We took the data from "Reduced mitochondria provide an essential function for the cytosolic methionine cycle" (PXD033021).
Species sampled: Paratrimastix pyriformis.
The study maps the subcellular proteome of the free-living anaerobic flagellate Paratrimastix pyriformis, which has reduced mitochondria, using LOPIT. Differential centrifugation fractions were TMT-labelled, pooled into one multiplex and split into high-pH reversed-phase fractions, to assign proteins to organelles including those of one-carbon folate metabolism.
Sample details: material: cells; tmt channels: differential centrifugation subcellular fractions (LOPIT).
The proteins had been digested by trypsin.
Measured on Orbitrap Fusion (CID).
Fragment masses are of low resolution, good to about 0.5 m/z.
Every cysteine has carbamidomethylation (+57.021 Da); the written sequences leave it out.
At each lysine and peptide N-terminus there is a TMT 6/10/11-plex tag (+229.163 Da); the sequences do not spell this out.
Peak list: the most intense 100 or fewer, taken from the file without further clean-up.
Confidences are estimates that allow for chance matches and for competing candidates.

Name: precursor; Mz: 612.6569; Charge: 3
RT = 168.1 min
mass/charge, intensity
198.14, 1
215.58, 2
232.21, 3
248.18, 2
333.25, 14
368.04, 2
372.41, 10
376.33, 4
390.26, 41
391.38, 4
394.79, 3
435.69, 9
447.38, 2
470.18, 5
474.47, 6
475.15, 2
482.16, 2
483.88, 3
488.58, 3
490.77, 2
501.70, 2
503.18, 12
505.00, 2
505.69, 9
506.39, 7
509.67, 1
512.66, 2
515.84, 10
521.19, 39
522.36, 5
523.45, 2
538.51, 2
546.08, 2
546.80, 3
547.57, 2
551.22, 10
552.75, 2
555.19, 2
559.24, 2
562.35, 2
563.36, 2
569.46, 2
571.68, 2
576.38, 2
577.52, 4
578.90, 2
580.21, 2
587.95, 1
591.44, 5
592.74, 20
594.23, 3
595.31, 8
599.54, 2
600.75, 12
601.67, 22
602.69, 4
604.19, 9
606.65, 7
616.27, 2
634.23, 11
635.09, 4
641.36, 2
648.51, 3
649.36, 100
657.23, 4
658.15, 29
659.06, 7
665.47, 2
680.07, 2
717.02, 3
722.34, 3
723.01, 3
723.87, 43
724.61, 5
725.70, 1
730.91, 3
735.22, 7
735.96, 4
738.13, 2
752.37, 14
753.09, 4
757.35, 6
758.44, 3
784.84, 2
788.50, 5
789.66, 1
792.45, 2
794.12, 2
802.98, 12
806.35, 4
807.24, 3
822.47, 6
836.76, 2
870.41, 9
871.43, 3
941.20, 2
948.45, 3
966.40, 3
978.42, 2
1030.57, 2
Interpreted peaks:
y2	232.21
y3	333.25
y4	390.26
y5	521.19
y6	634.23
y7	735.22
y8	806.35
y9	966.40
y9++	483.88
b5	757.35
b6	870.41
b6++	435.69
b7++	515.84
b8++	551.22
b9++	601.67
b10++	658.15
b11++	723.87
b12++	752.37
b13++	802.98
y5-H2O	503.18
b9-H2O++	592.74
b10-H2O++	649.36
y4 13C	391.38
y5 13C	522.36
y6 13C	635.09
b5 13C	758.44
y8 13C	807.24
b6 13C	871.43
Plausible peptides: {"DLIDALCATLMGTGR": "very strong"}
Elemental formula: C74[13C]4H135N20[15N]O25S2
Error: +0.3 ppm
Share of listed intensity explained: 66%
Protein: Dilute domain-containing protein (PAPYR_2442, A0ABQ8UQE2)
Position in protein: 495-509
Observed mass: 1834.949 Da
Order not fixed by the main ion series: D1-A5, G14-R15